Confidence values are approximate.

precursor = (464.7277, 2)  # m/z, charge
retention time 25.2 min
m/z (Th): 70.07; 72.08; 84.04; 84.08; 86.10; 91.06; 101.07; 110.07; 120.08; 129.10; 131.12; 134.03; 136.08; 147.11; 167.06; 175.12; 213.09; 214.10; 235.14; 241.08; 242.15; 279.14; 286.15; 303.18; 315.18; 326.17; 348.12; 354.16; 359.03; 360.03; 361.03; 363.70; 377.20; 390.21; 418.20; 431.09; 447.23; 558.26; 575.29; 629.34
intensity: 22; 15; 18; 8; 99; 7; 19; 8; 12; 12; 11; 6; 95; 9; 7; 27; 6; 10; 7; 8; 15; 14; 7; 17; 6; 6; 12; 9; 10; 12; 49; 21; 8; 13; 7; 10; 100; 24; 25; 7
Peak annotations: 175.12 [y1] | 303.18 [y2] | 390.21 [y3] | 447.23 [y4] | 575.29 [y5] | 241.08 [b2] | 354.16 [b3] | 286.15 [y2-NH3] | 558.26 [y5-NH3] | 279.14 [y5-H2O^2] | 84.04 [a1] | 213.09 [a2] | 326.17 [a3] | 242.15 [internal-LQ] | 86.10 [Imm-L/I] | 101.07 [Imm-Q]
Best match: (pyro)-QELQGSQR, probability 0.99
Modified residues: cyclisation to pyroglutamate on the N-terminus | Elemental formula: C37H61N13O15 | Theoretical neutral mass: 927.4410 Da | Explained intensity: 52% | Backbone bonds with an ion: 6 of 7 | From protein: Rootletin (Crocc, Q8CJ40) | Residues: 1344-1351 | Organism: Mus musculus | Measured neutral mass: 927.441 Da

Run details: Species listed for the study: Bos taurus and Mus musculus. Experimental condition: material: retina serial section; section number: 3. Proteins were digested with trypsin. Which instrument and fragmentation? Q Exactive HF and HCD.